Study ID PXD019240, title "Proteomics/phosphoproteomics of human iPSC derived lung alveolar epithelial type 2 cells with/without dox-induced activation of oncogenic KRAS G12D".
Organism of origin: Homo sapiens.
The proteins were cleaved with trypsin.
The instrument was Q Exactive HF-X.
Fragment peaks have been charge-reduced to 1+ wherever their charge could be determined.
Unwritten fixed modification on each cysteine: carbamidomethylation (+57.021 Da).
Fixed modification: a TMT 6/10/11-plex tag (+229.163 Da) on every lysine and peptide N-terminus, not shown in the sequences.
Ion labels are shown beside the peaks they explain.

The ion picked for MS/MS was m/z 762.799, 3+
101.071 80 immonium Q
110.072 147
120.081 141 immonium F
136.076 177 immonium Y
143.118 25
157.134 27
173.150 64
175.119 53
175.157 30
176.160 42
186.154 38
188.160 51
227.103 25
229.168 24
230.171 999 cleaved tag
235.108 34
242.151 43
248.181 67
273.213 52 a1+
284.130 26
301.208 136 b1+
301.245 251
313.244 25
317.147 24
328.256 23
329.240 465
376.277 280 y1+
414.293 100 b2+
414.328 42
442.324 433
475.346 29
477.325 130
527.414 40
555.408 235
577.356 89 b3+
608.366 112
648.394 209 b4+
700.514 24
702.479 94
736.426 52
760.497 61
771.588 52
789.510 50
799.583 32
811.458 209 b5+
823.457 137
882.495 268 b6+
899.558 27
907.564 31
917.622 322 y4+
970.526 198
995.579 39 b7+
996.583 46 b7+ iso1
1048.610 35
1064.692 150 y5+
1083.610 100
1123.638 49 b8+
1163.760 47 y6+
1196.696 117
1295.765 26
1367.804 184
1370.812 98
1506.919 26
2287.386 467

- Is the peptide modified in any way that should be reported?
  Modifications to report: none.

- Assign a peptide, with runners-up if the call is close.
  AIYAYALQVFPSKK [confident, 99%]

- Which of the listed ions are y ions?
  y1, y4, y5 and y6.

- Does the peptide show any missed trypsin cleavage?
  1, on the C-terminal side of K13.

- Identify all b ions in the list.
  b1, b2, b3, b4, b5, b6, b7 and b8.

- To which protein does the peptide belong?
  Pre-mRNA-processing factor 6 (PRPF6, O94906), residues 561 to 574.